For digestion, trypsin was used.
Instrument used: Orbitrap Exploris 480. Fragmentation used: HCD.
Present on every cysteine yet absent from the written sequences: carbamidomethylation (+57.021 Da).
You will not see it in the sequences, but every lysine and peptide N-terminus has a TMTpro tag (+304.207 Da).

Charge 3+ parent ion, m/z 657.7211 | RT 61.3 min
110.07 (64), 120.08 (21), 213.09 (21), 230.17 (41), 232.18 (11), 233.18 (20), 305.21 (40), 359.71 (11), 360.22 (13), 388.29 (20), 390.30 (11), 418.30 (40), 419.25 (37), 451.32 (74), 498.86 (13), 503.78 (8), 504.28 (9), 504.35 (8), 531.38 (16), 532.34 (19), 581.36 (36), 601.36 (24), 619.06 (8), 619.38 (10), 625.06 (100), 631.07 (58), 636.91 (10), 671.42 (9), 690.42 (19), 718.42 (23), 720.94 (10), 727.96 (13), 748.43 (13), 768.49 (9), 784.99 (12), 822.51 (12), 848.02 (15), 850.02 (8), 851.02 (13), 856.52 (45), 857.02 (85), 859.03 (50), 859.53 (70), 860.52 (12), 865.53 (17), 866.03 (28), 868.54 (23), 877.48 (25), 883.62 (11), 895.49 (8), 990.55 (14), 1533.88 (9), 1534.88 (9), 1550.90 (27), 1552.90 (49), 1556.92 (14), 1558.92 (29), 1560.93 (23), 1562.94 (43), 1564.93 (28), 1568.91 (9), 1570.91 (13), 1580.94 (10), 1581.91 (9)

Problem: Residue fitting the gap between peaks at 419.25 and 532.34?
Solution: Delta = 113.09; match: leucine or isoleucine (L/I) (residue mass 113.08).

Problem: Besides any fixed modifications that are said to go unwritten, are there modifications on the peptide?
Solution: Yes. To report: phosphorylation on S3.

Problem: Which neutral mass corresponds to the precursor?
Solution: First m/z − 1.00728, then × 3: 1970.141 Da.

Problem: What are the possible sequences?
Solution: {"NLS(+79.97)FEIKK": "99%"}

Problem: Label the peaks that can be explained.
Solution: 120.08 imm F, 305.21 cleaved tag, 419.25 b1, 451.32 y1, 498.86 y3 2+, 504.35 a2, 532.34 b2, 601.36 b3-H3PO4, 625.06 p-H3PO4 3+, 636.91 y5 2+, 671.42 y6-H3PO4 2+, 727.96 y7-H3PO4 2+, 748.43 b4-H3PO4, 822.51 internal FEIK, 877.48 b5-H3PO4, 883.62 y2, 990.55 b6-H3PO4, 1534.88 y7-H2O, 1552.90 y7

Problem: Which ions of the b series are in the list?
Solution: b1 and b2.